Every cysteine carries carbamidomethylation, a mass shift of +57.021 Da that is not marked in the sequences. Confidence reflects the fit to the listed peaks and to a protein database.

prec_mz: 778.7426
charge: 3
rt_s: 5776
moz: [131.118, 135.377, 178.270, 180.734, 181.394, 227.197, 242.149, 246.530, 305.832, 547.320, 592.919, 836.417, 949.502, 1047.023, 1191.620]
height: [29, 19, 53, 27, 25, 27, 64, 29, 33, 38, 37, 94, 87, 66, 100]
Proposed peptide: LQTLSDDEKLELLSSDGMLVK (highly likely)
Mods: none; Theoretical neutral mass: 2333.2036 Da; Precursor mass error: +1.0 ppm; Bond coverage: 5 of 20; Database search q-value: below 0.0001; Observed mass: 2333.206 Da; Stretches of unproven order: L1-Q2, T3-L10, E11-L12, S14-D16, G17-K21
Labelled peaks:
* 242.149 = b2
* 547.320 = y5
* 836.417 = y8
* 949.502 = y9
* 1047.023 = y19²⁺
* 1191.620 = y11

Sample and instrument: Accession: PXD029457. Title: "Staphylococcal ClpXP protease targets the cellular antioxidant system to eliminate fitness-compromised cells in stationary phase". organism=Staphylococcus aureus. The digest was prepared with trypsin. The data come from Orbitrap Fusion Lumos.